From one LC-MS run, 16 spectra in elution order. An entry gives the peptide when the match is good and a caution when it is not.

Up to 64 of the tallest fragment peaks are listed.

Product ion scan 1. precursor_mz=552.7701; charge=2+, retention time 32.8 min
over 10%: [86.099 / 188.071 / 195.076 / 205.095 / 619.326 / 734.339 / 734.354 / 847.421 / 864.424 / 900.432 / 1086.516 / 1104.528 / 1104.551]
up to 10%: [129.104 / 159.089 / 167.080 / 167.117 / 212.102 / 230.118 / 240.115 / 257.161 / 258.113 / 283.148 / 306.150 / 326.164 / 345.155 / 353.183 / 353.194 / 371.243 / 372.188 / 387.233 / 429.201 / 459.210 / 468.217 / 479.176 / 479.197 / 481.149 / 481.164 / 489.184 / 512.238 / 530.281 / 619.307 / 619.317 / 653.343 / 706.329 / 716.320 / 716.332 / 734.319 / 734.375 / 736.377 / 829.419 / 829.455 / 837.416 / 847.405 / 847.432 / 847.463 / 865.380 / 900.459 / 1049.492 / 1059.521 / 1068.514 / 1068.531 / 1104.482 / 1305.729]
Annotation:
205.10: y1
306.15: y2
619.32: y6
734.35: y7
847.43: y8
258.11: b2
900.43: b9
345.16: y3-H2O
716.33: y7-H2O
829.42: y8-H2O
353.18: b3-H2O
468.22: b4-H2O
230.12: a2
1104.53: p
257.16: internal-GKA
372.19: internal-DGKA
86.10: immonium L/I
159.09: immonium W
Sequence: QEIDGKAGTW (0.99)
Elemental formula: C48H73N13O17
Bond coverage: 5 of 9
From protein: Zinc finger and SCAN domain-containing protein 23 (ZSCAN23, Q3MJ62)
Position in protein: 183-192
Protein's organism: Homo sapiens
Precursor neutral mass: 1103.526 Da
Residues the ladder does not order: Q1-E2, G5-G8

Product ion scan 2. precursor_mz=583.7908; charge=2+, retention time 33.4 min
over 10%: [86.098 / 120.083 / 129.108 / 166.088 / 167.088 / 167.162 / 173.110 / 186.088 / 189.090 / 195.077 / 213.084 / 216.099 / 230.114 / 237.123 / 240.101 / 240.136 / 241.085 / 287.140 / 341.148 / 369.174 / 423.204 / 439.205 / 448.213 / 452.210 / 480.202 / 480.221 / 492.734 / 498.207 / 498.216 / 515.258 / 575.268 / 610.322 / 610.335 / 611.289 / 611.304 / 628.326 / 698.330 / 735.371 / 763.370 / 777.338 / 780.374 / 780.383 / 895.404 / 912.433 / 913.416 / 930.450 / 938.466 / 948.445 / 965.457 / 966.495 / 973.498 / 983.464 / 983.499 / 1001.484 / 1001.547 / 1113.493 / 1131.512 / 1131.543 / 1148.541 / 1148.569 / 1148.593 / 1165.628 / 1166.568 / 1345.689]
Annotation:
166.09: y1
237.12: y2
452.21: y4
628.33: b5
930.45: b8
1001.48: b9
763.37: y7-H2O
240.10: b2-H2O
241.09: b2-NH3
369.17: b3-NH3
498.22: b4-NH3
610.32: b5-H2O
611.30: b5-NH3
698.33: b6-NH3
912.43: b8-H2O
913.42: b8-NH3
983.46: b9-H2O
492.73: b9-NH3²⁺
230.11: a2
575.27: p-NH3²⁺
1166.57: p
186.09: internal-NA
216.10: internal-TN
86.10: immonium L/I
120.08: immonium F
Sequence: QEKELSTNAF (0.90)
Elemental formula: C50H79N13O19
Bond coverage: 4 of 9
From protein: CCR4-NOT transcription complex subunit 10 (CNOT10, Q9H9A5)
Position in protein: 26-35
Protein's organism: Homo sapiens
Precursor neutral mass: 1165.567 Da
Residues the ladder does not order: Q1-L5, T7-N8

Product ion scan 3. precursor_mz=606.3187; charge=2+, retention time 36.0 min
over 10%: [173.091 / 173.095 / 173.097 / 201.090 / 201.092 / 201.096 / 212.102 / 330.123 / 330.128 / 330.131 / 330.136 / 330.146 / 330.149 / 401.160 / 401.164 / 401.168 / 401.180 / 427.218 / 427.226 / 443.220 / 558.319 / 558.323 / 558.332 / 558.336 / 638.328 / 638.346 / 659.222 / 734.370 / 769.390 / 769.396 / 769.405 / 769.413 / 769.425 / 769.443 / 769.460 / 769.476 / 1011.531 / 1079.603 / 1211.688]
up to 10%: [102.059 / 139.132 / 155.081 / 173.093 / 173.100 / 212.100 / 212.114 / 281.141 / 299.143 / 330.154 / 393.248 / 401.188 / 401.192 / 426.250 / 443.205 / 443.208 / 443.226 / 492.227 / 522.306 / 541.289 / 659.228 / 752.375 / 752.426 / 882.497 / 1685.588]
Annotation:
558.32: y5
769.43: y7
882.50: y8
1011.53: y9
201.09: b2
330.13: b3
443.21: b4
541.29: y5-NH3
173.09: a2
427.23: internal-PSNK
638.33: internal-PNPSNK
Sequence: AEEIPNPSNKL (0.90)
Elemental formula: C52H86N14O19
Bond coverage: 4 of 10
From protein: Importin-13 (IPO13, O94829)
Position in protein: 625-635
Protein's organism: Homo sapiens
Precursor neutral mass: 1210.623 Da
Residues the ladder does not order: A1-E2, P5-N6, P7-L11

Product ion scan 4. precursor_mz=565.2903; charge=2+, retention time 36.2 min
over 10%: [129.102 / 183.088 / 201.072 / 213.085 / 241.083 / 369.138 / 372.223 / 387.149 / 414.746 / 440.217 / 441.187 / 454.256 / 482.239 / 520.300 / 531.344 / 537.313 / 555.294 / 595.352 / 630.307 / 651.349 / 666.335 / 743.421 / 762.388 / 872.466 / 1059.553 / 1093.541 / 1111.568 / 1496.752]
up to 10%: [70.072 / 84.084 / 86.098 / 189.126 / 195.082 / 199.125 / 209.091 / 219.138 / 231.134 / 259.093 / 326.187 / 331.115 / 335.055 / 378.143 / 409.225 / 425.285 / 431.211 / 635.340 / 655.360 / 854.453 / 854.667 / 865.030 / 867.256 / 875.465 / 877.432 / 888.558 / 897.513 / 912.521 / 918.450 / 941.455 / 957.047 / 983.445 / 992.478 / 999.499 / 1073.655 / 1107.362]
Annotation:
189.13: y2
531.34: y5
743.42: y7
372.22: y7²⁺
872.47: y8
387.15: b3
941.46: b8
854.45: y8-H2O
241.08: b2-NH3
369.14: b3-H2O
86.10: immonium L/I
Sequence: QEEPDLKTGL (0.90)
Elemental formula: C48H80N12O19
Bond coverage: 4 of 9
From protein: Protein HEXIM1 (HEXIM1, O94992)
Position in protein: 215-224
Protein's organism: Homo sapiens
Precursor neutral mass: 1128.566 Da
Residues the ladder does not order: Q1-E2, P4-D5, L6-T8, G9-L10

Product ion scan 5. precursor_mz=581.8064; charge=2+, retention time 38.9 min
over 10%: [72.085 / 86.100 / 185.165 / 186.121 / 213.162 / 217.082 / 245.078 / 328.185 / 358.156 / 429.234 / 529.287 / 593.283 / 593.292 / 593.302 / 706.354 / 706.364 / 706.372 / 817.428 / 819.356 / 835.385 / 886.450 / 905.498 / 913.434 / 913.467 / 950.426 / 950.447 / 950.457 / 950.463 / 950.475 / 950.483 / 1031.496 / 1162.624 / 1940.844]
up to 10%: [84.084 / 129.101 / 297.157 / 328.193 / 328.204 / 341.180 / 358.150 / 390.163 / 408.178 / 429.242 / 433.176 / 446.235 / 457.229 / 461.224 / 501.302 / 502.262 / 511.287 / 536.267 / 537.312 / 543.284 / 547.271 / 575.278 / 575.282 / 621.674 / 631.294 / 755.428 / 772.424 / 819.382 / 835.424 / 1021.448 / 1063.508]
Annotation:
408.18: y3
536.27: y4
593.29: y5
297.16: y5²⁺
706.37: y6
835.42: y7
950.45: y8
213.16: b2
328.19: b3
457.23: b4
755.43: b7
1031.50: b9
390.16: y3-H2O
575.28: y5-H2O
817.43: y7-H2O
886.45: y8-CH4SO
185.17: a2
429.23: a4
Sequence: VIDEIGKM[Oxidation]EL (0.99)
Elemental formula: C50H87N11O18S
Bond coverage: 7 of 9
From protein: Cancer-related nucleoside-triphosphatase (NTPCR, Q9BSD7)
Position in protein: 111-120
Protein's organism: Homo sapiens
Precursor neutral mass: 1161.598 Da
Residues the ladder does not order: V1-I2, M8-E9

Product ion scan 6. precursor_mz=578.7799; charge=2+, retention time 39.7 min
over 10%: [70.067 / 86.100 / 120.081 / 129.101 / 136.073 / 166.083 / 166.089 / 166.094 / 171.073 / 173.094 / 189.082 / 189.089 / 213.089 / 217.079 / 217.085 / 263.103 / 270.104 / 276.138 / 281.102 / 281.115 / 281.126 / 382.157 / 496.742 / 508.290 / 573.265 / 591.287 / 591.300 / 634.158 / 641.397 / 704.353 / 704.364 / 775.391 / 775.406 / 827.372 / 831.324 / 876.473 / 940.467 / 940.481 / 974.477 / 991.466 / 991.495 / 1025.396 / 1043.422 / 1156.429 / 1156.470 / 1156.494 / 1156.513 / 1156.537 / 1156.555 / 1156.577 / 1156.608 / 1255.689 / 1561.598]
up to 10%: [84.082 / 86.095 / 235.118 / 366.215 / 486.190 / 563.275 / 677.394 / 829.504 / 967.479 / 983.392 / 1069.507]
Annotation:
166.09: y1
281.12: y2
382.16: y3
940.48: y8
1069.51: y9
217.08: b2
591.29: b5
704.36: b6
775.41: b7
991.47: b9
263.10: y2-H2O
573.27: b5-H2O
189.09: a2
1156.56: p
84.08: immonium K-NH3
86.10: immonium L/I
120.08: immonium F
Sequence: SEM[Oxidation]KVLATDF (0.99)
Elemental formula: C50H81N11O18S
Bond coverage: 7 of 9
From protein: Formin-binding protein 1 (FNBP1, Q96RU3)
Position in protein: 530-539
Protein's organism: Homo sapiens
Precursor neutral mass: 1155.545 Da
Residues the ladder does not order: M3-V5

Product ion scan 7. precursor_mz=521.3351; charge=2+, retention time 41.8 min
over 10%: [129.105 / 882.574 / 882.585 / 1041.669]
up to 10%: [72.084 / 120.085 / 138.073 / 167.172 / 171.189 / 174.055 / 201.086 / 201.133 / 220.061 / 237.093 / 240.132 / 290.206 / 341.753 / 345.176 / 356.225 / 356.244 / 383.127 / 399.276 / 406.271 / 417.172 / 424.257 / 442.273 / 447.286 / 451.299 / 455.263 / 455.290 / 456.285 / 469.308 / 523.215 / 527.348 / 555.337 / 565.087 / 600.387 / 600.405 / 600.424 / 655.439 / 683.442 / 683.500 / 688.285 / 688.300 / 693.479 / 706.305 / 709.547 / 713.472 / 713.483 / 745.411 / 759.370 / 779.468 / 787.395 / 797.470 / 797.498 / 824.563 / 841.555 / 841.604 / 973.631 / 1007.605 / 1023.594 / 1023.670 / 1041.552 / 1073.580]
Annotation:
600.41: y5
713.48: y6
201.09: b2
442.27: b4
683.44: b6
797.50: b7
469.31: y4-H2O
824.56: y7-NH3
424.26: b4-H2O
779.47: b7-H2O
1041.67: p
Sequence: AEKIIKNLI (0.45); alternatively AEKLLKNLI (0.45)
I/L variants: identical fragment masses.
Precursor neutral mass: 1040.656 Da

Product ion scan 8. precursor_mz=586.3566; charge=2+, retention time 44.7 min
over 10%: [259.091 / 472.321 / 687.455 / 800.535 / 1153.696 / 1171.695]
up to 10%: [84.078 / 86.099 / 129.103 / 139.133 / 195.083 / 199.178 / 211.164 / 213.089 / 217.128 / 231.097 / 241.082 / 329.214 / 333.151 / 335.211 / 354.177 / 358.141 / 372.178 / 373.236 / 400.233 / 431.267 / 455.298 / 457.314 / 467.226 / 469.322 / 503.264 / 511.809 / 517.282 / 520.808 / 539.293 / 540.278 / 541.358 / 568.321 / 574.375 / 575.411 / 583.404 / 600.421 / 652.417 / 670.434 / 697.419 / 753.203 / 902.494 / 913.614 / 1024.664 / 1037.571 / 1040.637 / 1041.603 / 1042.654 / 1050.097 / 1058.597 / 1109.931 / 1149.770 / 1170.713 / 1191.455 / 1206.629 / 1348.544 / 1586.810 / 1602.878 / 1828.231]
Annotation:
472.32: y4
600.42: y5
687.46: y6
800.54: y7
913.61: y8
457.31: y8²⁺
1042.65: y9
259.09: b2
372.18: b3
520.81: b9²⁺
455.30: y4-NH3
583.40: y5-NH3
670.43: y6-NH3
1024.66: y9-H2O
241.08: b2-H2O
511.81: b9-H2O²⁺
231.10: a2
469.32: internal-KAIR
86.10: immonium L/I
Sequence: EEILSKAIRL (0.99)
Elemental formula: C52H94N14O16
Bond coverage: 7 of 9
From protein: U5 small nuclear ribonucleoprotein 200 kDa helicase (SNRNP200, O75643)
Position in protein: 1913-1922
Protein's organism: Homo sapiens
Precursor neutral mass: 1170.699 Da
Residues the ladder does not order: A7-R9

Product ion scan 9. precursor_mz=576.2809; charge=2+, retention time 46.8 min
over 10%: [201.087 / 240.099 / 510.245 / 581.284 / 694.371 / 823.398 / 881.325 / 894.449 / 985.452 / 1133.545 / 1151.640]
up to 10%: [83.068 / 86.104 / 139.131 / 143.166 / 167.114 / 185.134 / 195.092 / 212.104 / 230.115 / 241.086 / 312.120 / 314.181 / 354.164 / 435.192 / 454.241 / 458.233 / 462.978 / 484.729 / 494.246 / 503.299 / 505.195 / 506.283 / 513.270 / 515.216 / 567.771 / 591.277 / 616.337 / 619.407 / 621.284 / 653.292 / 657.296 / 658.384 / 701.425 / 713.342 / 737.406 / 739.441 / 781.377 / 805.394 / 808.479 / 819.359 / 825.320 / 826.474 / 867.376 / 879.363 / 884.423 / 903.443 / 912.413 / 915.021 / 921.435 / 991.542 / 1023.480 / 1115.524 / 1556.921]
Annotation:
510.25: y4
581.28: y5
694.37: y6
823.40: y7
894.45: y8
1023.48: y9
805.39: y7-H2O
240.10: b2-H2O
241.09: b2-NH3
312.12: b3-NH3
781.38: b7-NH3
912.41: b8-NH3
484.73: b9-H2O²⁺
230.12: a2
567.77: p-NH3²⁺
Sequence: QEAELARMGF (0.99)
Elemental formula: C49H78N14O16S
Bond coverage: 6 of 9
From protein: Phosphatidylinositol-3,5-bisphosphate 3-phosphatase MTMR4 (MTMR4, Q9NYA4)
Position in protein: 159-168
Protein's organism: Homo sapiens
Precursor neutral mass: 1150.547 Da
Residues the ladder does not order: R7-F10

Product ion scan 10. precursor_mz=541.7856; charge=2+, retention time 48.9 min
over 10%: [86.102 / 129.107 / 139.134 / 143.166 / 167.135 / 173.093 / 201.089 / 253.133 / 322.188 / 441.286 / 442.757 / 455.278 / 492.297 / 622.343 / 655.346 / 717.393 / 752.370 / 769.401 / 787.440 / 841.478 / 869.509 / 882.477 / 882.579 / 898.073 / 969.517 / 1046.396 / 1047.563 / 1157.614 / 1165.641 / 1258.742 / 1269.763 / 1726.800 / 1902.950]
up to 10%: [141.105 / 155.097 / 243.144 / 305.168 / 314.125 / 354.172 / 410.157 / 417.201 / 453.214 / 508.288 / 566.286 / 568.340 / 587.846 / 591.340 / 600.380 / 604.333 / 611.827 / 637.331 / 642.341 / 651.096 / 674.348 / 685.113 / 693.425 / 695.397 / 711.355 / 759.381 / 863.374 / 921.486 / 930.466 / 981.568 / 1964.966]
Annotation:
322.19: y2
492.30: y4
655.35: y5
769.40: y6
882.48: y7
201.09: b2
752.37: y6-NH3
173.09: a2
Sequence: AEINYGIRF (0.99)
Elemental formula: C50H75N13O14
Bond coverage: 5 of 8
From protein: DNA repair protein REV1 (REV1, Q9UBZ9)
Position in protein: 714-722
Protein's organism: Homo sapiens
Precursor neutral mass: 1081.557 Da
Residues the ladder does not order: A1-E2, G6-I7, R8-F9

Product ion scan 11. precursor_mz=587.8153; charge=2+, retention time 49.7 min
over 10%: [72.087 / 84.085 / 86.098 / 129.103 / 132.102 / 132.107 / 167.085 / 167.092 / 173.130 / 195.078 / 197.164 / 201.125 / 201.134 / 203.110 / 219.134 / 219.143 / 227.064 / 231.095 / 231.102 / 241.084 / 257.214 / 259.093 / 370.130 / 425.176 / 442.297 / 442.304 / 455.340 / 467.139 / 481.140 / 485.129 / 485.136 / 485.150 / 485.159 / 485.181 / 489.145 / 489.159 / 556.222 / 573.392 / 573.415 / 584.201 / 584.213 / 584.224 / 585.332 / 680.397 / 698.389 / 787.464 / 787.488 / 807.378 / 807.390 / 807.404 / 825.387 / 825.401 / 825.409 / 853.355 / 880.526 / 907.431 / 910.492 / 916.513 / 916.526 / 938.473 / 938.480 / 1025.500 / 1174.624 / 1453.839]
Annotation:
132.10: y1
219.13: y2
573.39: y5
787.49: y7
916.53: y8
259.09: b2
201.13: y2-H2O
241.08: b2-H2O
370.13: b3-H2O
485.15: b4-H2O
584.22: b5-H2O
825.40: b7-H2O
938.48: b8-H2O
1025.50: b9-H2O
231.10: a2
1174.62: p
442.30: internal-KLLS
86.10: immonium L/I
Sequence: EEEDVKLLSI (0.99)
Elemental formula: C51H87N11O20
Bond coverage: 5 of 9
From protein: Nucleophosmin (NPM1, P06748)
Position in protein: 129-138
Protein's organism: Homo sapiens
Precursor neutral mass: 1173.616 Da
Residues the ladder does not order: D4-V5, K6-L8

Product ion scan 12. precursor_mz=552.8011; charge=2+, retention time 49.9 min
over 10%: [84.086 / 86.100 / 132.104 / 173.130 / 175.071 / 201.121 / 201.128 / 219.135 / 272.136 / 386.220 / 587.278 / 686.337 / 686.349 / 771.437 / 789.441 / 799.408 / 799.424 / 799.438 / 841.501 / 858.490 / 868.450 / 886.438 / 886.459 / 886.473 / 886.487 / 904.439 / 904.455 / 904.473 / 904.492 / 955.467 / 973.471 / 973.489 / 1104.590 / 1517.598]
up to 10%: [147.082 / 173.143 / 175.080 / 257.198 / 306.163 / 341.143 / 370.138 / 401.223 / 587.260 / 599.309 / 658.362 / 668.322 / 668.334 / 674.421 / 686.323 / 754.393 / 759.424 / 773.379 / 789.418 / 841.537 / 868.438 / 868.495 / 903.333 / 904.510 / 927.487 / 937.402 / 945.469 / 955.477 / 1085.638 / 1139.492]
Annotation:
132.10: y1
219.14: y2
306.16: y3
674.42: y6
789.44: y7
904.47: y8
201.12: b2
587.28: b5
686.35: b6
799.42: b7
886.46: b8
973.49: b9
771.44: y7-H2O
386.22: y7-H2O²⁺
668.33: b6-H2O
868.45: b8-H2O
955.48: b9-H2O
173.13: a2
1104.59: p
175.07: internal-SS
272.14: internal-DR
Sequence: SLDDRVLSSL (0.99)
Elemental formula: C46H81N13O18
Bond coverage: 8 of 9
From protein: Ribonuclease P/MRP protein subunit POP5 (POP5, Q969H6)
Position in protein: 23-32
Protein's organism: Homo sapiens
Precursor neutral mass: 1103.588 Da
Residues the ladder does not order: S1-L2

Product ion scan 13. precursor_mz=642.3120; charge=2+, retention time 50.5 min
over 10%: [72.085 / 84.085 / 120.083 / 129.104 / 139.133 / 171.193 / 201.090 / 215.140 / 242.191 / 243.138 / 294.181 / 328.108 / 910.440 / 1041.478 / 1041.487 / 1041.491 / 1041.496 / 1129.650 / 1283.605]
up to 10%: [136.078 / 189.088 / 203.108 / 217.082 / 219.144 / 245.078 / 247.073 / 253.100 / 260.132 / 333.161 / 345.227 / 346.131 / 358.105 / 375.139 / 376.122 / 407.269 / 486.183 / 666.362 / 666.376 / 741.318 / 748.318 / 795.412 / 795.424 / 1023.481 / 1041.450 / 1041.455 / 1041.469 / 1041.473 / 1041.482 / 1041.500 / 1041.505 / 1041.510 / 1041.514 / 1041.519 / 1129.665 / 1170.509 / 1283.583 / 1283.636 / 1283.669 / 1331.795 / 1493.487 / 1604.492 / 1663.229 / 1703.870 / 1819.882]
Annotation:
294.18: y2
407.27: y3
666.38: y6
795.42: y7
910.44: y8
1041.49: y9
243.14: b2
1023.48: y9-H2O
215.14: a2
120.08: immonium F
Sequence: LEMDETSALKF (0.99)
Elemental formula: C56H90N12O20S
Bond coverage: 6 of 10
From protein: Integrin alpha-4 (ITGA4, P13612)
Position in protein: 926-936
Protein's organism: Homo sapiens
Precursor neutral mass: 1282.609 Da
Residues the ladder does not order: L1-E2, T6-A8, K10-F11

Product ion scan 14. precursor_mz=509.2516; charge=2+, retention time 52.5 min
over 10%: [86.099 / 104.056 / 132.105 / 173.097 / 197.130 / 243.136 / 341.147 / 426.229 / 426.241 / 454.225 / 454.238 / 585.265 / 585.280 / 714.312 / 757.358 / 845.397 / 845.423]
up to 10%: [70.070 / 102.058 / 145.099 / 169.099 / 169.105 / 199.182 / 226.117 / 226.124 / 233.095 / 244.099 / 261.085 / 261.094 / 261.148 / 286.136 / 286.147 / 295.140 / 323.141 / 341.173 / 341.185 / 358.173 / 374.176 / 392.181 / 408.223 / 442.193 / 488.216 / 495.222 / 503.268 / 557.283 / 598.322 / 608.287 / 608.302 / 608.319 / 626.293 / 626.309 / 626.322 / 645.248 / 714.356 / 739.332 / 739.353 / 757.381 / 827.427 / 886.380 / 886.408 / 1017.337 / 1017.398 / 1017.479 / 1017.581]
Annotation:
261.15: y2
392.18: y3
845.40: y8
341.19: b4
626.31: b7
757.36: b8
886.41: b9
243.14: y2-H2O
374.18: y3-H2O
495.22: b6-H2O
608.30: b7-H2O
739.35: b8-H2O
145.10: a2
598.32: a7
341.15: internal-PAGD
86.10: immonium L/I
Sequence: ATPAGDIMEL (0.99)
Elemental formula: C43H72N10O16S
Bond coverage: 5 of 9
From protein: Host cell factor C1 regulator 1 (HCFC1R1, Q9NWW0)
Position in protein: 129-138
Protein's organism: Homo sapiens
Precursor neutral mass: 1016.489 Da
Residues the ladder does not order: A1-T2, P3-A4, G5-I7

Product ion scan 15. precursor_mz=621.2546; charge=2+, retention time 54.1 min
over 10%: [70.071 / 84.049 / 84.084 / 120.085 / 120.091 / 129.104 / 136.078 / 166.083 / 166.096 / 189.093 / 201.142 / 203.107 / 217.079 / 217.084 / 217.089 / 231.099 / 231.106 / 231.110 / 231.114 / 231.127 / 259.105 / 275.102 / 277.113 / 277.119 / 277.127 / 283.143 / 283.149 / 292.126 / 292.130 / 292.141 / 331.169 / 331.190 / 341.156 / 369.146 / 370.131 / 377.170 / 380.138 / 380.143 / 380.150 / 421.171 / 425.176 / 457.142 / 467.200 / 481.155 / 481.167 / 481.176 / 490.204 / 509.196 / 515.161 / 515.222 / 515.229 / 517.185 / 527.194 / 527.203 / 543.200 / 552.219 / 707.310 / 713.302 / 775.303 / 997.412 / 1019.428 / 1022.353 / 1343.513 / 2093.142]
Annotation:
166.08: y1
552.22: y4
217.08: b2
380.14: b3
277.12: y2-H2O
509.20: b4-H2O
136.08: immonium Y
Sequence: SEYFYQEEF (0.95)
Elemental formula: C59H72N10O20
Bond coverage: 4 of 8
From protein: Nuclear pore complex protein Nup205 (NUP205, Q92621)
Position in protein: 379-387
Protein's organism: Homo sapiens
Precursor neutral mass: 1240.495 Da
Residues the ladder does not order: S1-E2, F4-Y5, Q6-E8

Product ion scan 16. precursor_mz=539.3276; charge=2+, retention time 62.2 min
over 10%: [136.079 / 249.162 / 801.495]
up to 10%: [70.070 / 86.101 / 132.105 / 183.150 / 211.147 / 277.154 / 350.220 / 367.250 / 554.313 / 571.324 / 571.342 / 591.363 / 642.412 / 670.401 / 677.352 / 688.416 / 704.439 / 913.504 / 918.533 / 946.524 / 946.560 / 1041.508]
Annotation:
591.36: y5
704.44: y6
801.50: y7
277.15: b2
946.56: b8
249.16: a2
670.40: internal-PLRFGV
Sequence: YLPLRFGVL (0.95)
Elemental formula: C54H84N12O11
Bond coverage: 4 of 8
From protein: Dephospho-CoA kinase domain-containing protein (DCAKD, Q8WVC6)
Position in protein: 202-210
Protein's organism: Homo sapiens
Precursor neutral mass: 1076.641 Da
Residues the ladder does not order: Y1-L2, R5-V8

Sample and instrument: The origin of the sample is Homo sapiens. The study asks whether the peptide-editing chaperone tapasin focuses the MHC class I peptide repertoire toward high-affinity ligands. MHC class I peptides were eluted from 721.220 cells engineered to express tapasin and one of three closely related allomorphs: HLA-B*44:02 (tapasin dependent), HLA-B*44:05 (tapasin independent) or HLA-B*44:05 W147A (tapasin dependent). The peptides of each line were fractionated into pools and analysed by mass spectrometry. The sample: strain: LCL 721.220; material: B-lymphoblast cell line; genotype: HLA-B*44:05 with tapasin; extract: MHC class I immunoaffinity purified peptides, acid eluted; fraction: 2. No protease digestion was performed before the peptides were measured. Analysis was carried out on TripleTOF 5600.